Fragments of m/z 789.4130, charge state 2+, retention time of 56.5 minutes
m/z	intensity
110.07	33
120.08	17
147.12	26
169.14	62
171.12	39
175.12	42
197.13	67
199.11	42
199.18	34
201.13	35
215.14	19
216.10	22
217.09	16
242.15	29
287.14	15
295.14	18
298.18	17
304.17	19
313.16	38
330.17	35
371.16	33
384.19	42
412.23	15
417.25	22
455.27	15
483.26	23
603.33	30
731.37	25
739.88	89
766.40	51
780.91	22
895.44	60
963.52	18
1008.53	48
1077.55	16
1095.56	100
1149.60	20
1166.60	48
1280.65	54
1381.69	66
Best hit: VPTNASLEYWLER
Confidence in the match: 99%
Mods: none | Elemental formula: C72H108N18O22 | Intensity explained: 83% | Cleavages seen: 12 of 12 | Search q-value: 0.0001 | Observed mass: 1576.811 Da | Residues the ladder does not order: none
Assigned peaks:
169.14 a2
171.12 internal-PT-CO
175.12 y1
197.13 b2
199.11 internal-PT
201.13 internal-SL
216.10 internal-TN
287.14 y2-NH3
295.14 internal-PTN-H2O
298.18 b3
304.17 y2
313.16 internal-PTN
330.17 internal-SLE
384.19 internal-PTNA
412.23 b4
417.25 y3
455.27 a5
483.26 b5
603.33 y4
731.37 y12-NH3^2+
739.88 y12^2+
766.40 y5
780.91 p-NH3^2+
895.44 y6
1008.53 y7
1077.55 y8-H2O
1095.56 y8
1166.60 y9
1280.65 y10
1381.69 y11

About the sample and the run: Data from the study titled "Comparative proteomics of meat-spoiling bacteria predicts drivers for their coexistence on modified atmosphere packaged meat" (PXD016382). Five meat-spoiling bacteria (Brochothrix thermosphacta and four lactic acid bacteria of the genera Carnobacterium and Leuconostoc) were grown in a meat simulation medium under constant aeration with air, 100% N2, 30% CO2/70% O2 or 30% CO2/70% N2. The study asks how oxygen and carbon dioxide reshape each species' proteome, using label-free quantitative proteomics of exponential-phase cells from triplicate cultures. The protease used was trypsin. Spectra were recorded on Q Exactive HF-X using HCD fragmentation.